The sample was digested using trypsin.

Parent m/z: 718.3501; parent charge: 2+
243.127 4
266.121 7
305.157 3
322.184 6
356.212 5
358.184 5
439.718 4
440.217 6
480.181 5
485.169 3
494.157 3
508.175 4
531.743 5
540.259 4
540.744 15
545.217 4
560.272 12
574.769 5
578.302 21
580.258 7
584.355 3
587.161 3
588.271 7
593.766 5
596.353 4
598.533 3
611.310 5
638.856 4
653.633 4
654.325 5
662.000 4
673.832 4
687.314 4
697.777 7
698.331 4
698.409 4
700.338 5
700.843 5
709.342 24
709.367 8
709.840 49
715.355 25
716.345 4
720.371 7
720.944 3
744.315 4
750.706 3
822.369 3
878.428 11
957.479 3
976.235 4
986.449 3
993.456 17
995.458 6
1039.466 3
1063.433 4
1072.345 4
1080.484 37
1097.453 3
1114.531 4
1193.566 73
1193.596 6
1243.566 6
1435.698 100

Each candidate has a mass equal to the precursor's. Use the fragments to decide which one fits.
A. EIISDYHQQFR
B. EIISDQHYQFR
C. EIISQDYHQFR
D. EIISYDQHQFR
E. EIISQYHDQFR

EIISDYHQQFR, option A.

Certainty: secure, 99%
Labelled peaks: 305.157 y2-17, 322.184 y2, 356.212 b3, 358.184 y5^2, 439.718 y6^2, 531.743 y8-18^2, 540.259 b5-18, 540.744 y8^2, 578.302 y4, 698.331 y5-17, 709.342 parent-18^2, 709.840 parent-17^2, 715.355 y5, 878.428 y6, 986.449 b8, 993.456 y7, 1080.484 y8, 1114.531 b9, 1193.566 y9, 1243.566 b10-18, 1435.698 parent